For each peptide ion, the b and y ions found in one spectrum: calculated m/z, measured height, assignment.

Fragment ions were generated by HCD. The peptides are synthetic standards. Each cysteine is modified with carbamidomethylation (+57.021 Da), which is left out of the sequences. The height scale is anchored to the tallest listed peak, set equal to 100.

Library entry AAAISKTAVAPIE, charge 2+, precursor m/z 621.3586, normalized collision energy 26
143.081	9	b(2)
148.060	13	y(1)
214.119	20	b(3)
261.145	8	y(2)
327.203	8	b(4)
358.197	100	y(3)
407.245	3	b(9) 2+
414.235	4	b(5)
429.234	32	y(4)
442.764	13	b(10) 2+
491.290	18	b(11) 2+
528.303	1	y(5)
542.330	2	b(6)
643.377	3	b(7)
700.388	1	y(7)
714.414	7	b(8)
813.483	18	b(9)
828.483	3	y(8)
884.520	54	b(10)
915.515	14	y(9)
1028.599	3	y(10)
1094.657	4	b(12)
1099.636	2	y(11)

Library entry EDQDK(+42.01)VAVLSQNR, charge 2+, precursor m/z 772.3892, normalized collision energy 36
175.119	10	y(1)
245.077	2	b(2)
289.162	5	y(2)
373.135	3	b(3)
417.220	5	y(3)
488.162	3	b(4)
504.252	33	y(4)
617.337	45	y(5)
658.268	5	b(5)
716.405	30	y(6)
757.336	1	b(6)
787.442	100	y(7)
828.373	1	b(7)
886.510	51	y(8)
1056.616	15	y(9)
1171.643	16	y(10)

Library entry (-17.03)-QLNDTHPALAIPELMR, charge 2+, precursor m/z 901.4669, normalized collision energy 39
175.119	28	y(1)
225.123	7	b(2)
306.159	4	y(2)
339.166	13	b(3)
419.243	14	y(3)
454.193	14	b(4)
548.286	1	y(4)
555.241	12	b(5)
645.339	30	y(5)
692.300	12	b(6)
758.423	7	y(6)
789.353	1	b(7)
829.460	13	y(7)
860.390	4	b(8)
942.544	10	y(8)
973.474	4	b(9)
1013.581	13	y(9)
1044.511	6	b(10)
1110.634	100	y(10)
1157.595	3	b(11)
1247.693	5	y(11)
1348.741	2	y(12)

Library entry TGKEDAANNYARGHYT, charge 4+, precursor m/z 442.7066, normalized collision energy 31
120.066	38	y(1)
159.076	17	b(2)
239.108	3	y(4) 2+
266.124	29	b(5) 2+
283.129	75	y(2)
287.171	11	b(3)
301.643	21	b(6) 2+
317.159	3	y(5) 2+
337.161	6	b(7) 2+
352.677	11	y(6) 2+
389.516	3	y(10) 3+
394.183	2	b(8) 2+
416.214	23	b(4)
434.209	30	y(7) 2+
477.209	8	y(4)
491.230	44	y(8) 2+
495.899	3	b(14) 3+
531.241	74	b(5)
537.250	12	y(14) 3+
548.252	99	y(9) 2+
550.254	23	b(15) 3+
556.257	51	y(15) 3+
583.771	57	y(10) 2+
602.278	100	b(6)
619.289	18	y(11) 2+
633.310	14	y(5)
673.315	21	b(7)
674.816	7	b(13) 2+
676.803	11	y(12) 2+
704.347	39	y(6)
741.324	27	y(13) 2+
743.345	5	b(14) 2+
787.358	4	b(8)
867.411	26	y(7)
981.454	9	y(8)
1095.497	4	y(9)

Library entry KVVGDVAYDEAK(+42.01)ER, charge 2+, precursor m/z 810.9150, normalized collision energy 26
175.119	6	y(1)
228.171	15	b(2)
304.162	4	y(2)
327.239	19	b(3)
474.267	5	y(3)
499.287	38	b(5)
545.304	14	y(4)
598.356	23	b(6)
669.393	16	b(7)
674.347	27	y(5)
697.333	23	y(12) 2+
746.868	14	y(13) 2+
789.374	29	y(6)
832.456	4	b(8)
947.483	18	b(9)
952.437	46	y(7)
1023.474	78	y(8)
1122.543	40	y(9)
1237.570	19	y(10)
1294.591	68	y(11)
1393.659	100	y(12)
1492.728	18	y(13)

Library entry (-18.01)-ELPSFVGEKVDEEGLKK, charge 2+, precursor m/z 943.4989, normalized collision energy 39
147.113	43	y(1)
225.123	10	b(2)
275.208	99	y(2)
322.176	96	b(3)
388.292	13	y(3)
409.208	100	b(4)
445.313	55	y(4)
523.298	4	y(9) 2+
574.356	35	y(5)
616.330	9	y(11) 2+
655.345	15	b(6)
665.864	5	y(12) 2+
703.398	52	y(6)
712.366	8	b(7)
739.398	6	y(13) 2+
782.914	7	y(14) 2+
818.425	53	y(7)
831.441	7	y(15) 2+
917.494	46	y(8)
1045.589	32	y(9)
1068.572	8	b(10)
1174.631	12	y(10)
1183.599	8	b(11)
1231.653	91	y(11)
1330.721	29	y(12)
1477.790	8	y(13)
1564.822	8	y(14)